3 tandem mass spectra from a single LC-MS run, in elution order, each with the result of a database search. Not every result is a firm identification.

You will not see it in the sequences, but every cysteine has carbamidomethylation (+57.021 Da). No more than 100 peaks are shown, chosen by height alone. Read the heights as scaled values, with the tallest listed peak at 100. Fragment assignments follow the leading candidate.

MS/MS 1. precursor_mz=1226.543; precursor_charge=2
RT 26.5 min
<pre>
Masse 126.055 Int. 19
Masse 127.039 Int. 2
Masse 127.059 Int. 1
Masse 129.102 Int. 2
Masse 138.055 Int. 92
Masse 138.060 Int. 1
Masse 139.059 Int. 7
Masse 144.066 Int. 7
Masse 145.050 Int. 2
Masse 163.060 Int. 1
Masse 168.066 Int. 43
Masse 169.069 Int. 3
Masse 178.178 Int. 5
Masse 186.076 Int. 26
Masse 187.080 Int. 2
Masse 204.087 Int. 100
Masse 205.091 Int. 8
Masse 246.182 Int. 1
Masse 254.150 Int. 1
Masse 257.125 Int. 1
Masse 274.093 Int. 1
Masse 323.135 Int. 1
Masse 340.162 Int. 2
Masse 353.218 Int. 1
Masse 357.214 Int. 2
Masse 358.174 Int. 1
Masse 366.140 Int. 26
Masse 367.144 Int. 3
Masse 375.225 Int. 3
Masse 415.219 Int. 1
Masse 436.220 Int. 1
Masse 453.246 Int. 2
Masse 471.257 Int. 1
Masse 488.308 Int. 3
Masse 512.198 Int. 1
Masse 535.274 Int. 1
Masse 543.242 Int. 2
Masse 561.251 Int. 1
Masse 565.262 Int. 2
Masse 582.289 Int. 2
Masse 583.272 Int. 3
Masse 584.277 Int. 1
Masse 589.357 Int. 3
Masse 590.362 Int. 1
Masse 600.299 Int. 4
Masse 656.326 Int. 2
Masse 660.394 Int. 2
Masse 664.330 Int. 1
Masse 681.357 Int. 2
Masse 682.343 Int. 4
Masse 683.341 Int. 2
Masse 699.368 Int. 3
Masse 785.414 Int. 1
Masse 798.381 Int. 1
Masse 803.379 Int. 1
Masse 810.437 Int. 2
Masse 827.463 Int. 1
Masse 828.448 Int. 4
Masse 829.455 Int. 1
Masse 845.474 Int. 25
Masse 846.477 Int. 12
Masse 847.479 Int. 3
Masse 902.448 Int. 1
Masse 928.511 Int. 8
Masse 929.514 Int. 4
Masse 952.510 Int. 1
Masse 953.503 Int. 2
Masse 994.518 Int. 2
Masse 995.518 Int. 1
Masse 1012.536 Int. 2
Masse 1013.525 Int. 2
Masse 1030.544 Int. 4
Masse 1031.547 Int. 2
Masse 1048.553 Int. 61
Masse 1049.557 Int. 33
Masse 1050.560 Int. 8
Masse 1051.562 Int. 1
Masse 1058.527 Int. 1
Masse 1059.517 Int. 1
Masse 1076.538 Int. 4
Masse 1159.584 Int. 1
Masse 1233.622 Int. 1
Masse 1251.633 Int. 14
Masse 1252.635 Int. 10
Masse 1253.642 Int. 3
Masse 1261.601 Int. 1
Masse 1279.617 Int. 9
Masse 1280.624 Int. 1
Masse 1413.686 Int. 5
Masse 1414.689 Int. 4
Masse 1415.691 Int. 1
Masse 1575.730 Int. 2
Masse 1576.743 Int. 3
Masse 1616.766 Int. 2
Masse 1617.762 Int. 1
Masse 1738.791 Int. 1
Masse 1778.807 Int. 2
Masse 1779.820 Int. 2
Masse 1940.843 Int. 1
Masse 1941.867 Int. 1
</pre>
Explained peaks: 246.182 is y2 +VK, 375.225 is y3 +E, 488.308 is y4 +I, 589.357 is y5 +T, 660.394 is y6 +A, 257.125 is b3 +ANA, 358.174 is b4 +T, 471.257 is b5 +I, 600.299 is b6 +E, 699.368 is b7 +V, 129.102 is y1-H2O, 357.214 is y3-H2O, 340.162 is b4-H2O, 453.246 is b5-H2O, 582.289 is b6-H2O, 583.272 is b6-NH3, 681.357 is b7-H2O, 682.343 is b7-NH3, 138.055 is ox HexNAc fragment, 144.066 is ox HexNAc fragment, 168.066 is ox HexNAc-2H2O, 186.076 is ox HexNAc-H2O, 204.087 is ox HexNAc, 366.140 is ox HexHexNAc, 512.198 is ox HexHexNAcFuc, 845.474 is Y0, 1048.553 is Y1, 1251.633 is Y2, 1413.686 is Y3, 1575.730 is Y4, 415.219 is int ATIE, 139.059 is ox HexNAc fragment isotope, 169.069 is ox HexNAc-2H2O isotope, 187.080 is ox HexNAc-H2O isotope, 205.091 is ox HexNAc isotope, 367.144 is ox HexHexNAc isotope, 584.277 is b6-NH3 isotope, 590.362 is y5 isotope, 683.341 is b7-NH3 isotope, 846.477 is Y0 isotope, 847.479 is Y0 2nd isotope, 1049.557 is Y1 isotope, 1050.560 is Y1 2nd isotope, 1051.562 is Y1 3rd isotope, 1252.635 is Y2 isotope, 1253.642 is Y2 2nd isotope, 1414.689 is Y3 isotope, 1415.691 is Y3 2nd isotope, 1576.743 is Y4 isotope
Assignment: ANATIEVK with an N-glycan of about 1607 Da, composition not settled
Reliability: 0.90
Alternative assignments: none

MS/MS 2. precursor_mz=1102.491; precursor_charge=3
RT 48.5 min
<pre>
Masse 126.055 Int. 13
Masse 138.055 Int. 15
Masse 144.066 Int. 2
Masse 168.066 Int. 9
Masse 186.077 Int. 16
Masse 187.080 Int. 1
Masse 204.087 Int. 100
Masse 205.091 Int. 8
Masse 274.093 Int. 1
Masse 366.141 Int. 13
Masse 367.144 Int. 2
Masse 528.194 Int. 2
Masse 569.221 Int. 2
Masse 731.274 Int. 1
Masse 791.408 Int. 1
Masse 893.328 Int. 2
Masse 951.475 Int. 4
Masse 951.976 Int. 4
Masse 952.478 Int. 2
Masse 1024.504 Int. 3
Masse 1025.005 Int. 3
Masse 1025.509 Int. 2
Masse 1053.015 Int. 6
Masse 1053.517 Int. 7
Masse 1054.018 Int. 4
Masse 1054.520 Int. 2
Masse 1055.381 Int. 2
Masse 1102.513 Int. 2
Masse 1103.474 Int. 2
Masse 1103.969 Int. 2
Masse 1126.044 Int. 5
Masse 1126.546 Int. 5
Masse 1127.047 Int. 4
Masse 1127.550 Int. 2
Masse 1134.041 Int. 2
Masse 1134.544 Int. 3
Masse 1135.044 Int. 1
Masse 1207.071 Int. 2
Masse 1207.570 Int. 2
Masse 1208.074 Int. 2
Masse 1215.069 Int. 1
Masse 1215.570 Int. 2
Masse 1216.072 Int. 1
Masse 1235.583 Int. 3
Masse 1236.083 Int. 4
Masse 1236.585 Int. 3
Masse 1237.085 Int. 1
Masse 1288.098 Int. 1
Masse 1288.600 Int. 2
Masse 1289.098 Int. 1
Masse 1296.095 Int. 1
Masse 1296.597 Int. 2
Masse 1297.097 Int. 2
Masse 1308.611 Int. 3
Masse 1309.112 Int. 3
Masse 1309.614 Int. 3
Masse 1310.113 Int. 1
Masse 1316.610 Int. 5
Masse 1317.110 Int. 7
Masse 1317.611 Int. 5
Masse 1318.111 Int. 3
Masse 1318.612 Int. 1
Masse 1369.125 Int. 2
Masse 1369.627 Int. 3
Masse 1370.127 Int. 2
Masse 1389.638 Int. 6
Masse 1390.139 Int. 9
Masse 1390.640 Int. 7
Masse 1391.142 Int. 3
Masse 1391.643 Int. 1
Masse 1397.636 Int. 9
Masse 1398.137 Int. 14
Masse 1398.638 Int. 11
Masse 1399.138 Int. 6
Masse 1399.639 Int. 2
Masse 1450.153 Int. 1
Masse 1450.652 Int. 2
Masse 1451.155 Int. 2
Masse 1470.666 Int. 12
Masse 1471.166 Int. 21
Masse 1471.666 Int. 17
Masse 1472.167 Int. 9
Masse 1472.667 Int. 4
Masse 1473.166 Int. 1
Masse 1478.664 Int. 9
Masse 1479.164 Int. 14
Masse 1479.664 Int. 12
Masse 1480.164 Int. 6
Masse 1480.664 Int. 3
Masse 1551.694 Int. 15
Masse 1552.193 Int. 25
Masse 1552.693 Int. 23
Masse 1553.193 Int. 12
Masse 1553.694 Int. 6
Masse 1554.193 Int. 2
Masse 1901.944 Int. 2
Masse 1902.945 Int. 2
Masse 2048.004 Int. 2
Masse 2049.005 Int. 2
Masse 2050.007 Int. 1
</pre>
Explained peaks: nothing assigned
Assignment: no confident match

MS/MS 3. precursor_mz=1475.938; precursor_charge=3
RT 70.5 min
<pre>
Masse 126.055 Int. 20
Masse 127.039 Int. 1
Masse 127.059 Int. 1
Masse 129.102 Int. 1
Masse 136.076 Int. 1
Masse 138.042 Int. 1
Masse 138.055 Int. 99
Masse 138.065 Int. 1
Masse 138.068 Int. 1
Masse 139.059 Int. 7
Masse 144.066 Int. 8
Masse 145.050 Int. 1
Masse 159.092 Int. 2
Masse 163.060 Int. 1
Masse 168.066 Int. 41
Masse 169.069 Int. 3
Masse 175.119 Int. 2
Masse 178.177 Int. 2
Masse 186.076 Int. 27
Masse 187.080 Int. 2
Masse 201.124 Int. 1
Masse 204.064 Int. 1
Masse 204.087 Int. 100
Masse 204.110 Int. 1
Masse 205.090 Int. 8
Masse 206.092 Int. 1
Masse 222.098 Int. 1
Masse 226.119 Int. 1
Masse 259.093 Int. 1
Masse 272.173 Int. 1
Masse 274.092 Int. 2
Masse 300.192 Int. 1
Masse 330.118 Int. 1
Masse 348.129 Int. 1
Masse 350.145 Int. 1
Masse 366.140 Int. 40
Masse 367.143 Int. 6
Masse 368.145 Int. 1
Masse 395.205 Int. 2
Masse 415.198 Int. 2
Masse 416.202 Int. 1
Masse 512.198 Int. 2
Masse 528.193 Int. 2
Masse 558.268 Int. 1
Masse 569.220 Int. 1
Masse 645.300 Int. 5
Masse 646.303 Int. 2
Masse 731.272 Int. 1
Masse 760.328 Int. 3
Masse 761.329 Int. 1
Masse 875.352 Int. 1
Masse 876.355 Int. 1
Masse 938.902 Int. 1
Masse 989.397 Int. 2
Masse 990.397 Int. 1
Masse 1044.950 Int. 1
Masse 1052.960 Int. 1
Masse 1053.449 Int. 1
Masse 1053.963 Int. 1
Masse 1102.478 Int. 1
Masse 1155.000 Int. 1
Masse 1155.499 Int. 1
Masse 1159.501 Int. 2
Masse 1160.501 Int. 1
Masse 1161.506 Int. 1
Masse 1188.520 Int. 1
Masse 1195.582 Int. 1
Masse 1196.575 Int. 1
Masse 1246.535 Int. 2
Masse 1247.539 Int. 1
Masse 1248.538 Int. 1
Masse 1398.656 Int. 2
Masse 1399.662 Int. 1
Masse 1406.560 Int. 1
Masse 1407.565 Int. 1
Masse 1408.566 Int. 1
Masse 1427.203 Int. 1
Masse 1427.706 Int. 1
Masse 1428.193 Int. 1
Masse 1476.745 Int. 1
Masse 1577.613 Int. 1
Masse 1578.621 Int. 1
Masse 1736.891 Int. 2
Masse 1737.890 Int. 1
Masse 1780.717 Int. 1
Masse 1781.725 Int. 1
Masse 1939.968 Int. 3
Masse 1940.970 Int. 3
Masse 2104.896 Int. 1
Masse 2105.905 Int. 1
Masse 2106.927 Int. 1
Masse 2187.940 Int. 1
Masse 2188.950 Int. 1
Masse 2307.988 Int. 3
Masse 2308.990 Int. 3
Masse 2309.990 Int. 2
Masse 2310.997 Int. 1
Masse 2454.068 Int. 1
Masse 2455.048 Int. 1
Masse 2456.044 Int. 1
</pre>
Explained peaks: 175.119 is y1 +R, 395.205 is y3 +GY, 645.300 is y5 +SY, 760.328 is y6 +D, 875.352 is y7 +D, 989.397 is y8 +N, 1159.501 is y10 +GL, 1246.535 is y11 +S, 1406.560 is y12 +C, 415.198 is b3 +LDW, 138.055 is ox HexNAc fragment, 144.066 is ox HexNAc fragment, 168.066 is ox HexNAc-2H2O, 186.076 is ox HexNAc-H2O, 204.087 is ox HexNAc, 366.140 is ox HexHexNAc, 512.198 is ox HexHexNAcFuc, 528.193 is ox Hex2HexNAc, 2104.896 is Y0, 2307.988 is Y1, 159.092 is imm. W, 139.059 is ox HexNAc fragment isotope, 169.069 is ox HexNAc-2H2O isotope, 187.080 is ox HexNAc-H2O isotope, 205.090 is ox HexNAc isotope, 206.092 is ox HexNAc 2nd isotope, 367.143 is ox HexHexNAc isotope, 368.145 is ox HexHexNAc 2nd isotope, 416.202 is b3 isotope, 646.303 is y5 isotope, 761.329 is y6 isotope, 876.355 is y7 isotope, 990.397 is y8 isotope, 1160.501 is y10 isotope, 1161.506 is y10 2nd isotope, 1247.539 is y11 isotope, 1248.538 is y11 2nd isotope, 1407.565 is y12 isotope, 1408.566 is y12 2nd isotope, 2105.905 is Y0 isotope, 2308.990 is Y1 isotope, 2309.990 is Y1 2nd isotope, 2310.997 is Y1 3rd isotope
Assignment: LDWLGNCSGLNDDSYGYR carrying about 2321 Da of N-glycan of unsettled composition
Reliability: 0.90
Alternative assignments: none

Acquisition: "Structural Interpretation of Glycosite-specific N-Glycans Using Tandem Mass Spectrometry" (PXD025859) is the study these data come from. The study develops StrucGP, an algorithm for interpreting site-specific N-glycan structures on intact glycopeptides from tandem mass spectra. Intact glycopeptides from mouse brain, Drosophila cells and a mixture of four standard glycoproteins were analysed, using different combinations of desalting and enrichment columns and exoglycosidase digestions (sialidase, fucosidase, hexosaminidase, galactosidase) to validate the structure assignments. Sample conditions: organism: Mus musculus; material: brain; treatment: untreated; extract: MAX glycopeptide enrichment. Digestion was done with trypsin. Tandem mass spectra were obtained on Orbitrap Fusion Lumos by means of HCD fragmentation.